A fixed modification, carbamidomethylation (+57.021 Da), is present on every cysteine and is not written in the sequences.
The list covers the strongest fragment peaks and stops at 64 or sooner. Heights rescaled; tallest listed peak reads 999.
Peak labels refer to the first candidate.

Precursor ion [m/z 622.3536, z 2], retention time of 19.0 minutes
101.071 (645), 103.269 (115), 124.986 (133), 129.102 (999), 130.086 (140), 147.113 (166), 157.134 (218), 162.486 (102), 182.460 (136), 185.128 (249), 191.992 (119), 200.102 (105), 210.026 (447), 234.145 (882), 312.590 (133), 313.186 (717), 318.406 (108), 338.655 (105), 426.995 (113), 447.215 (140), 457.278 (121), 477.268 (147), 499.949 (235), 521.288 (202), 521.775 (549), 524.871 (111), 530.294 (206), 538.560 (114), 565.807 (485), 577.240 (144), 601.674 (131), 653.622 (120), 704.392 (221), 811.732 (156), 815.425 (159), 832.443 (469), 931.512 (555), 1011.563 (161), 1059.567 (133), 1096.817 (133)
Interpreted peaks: 147.113 = y1 +K; 234.145 = y2 +S; 477.268 = y4 +KD; 704.392 = y6 +VQ; 832.443 = y7 +Q; 931.512 = y8 +V; 1059.567 = y9 +Q; 530.294 = y9^2; 565.807 = y10^2 +A; 185.128 = b2 +LA; 313.186 = b3 +Q; 129.102 = y1-H2O; 130.086 = y1-NH3; 815.425 = y7-NH3; 521.288 = y9-H2O^2; 521.775 = y9-NH3^2; 157.134 = a2; 200.102 = internal-AQ; 101.071 = immonium Q
Best match: LAQVQVQKDSK
Certainty: confident, 99%
Elemental formula: C53H94N16O18 | Monoisotopic mass: 1242.6932 Da | Mass error: -0.4 ppm | Share of listed intensity explained: 70% | Bonds covered: 8 of 10 | Species: Homo sapiens | Stretches of unproven order: V6-Q7, K8-D9

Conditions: Sample from Homo sapiens. Sample details: strain: HEK293T; medium: DMEM with 10% fetal calf serum and 2 mM glutamine; method: Q Exactive, HCD, label-free. Protease for the digest: trypsin. Which fragmentation method? HCD.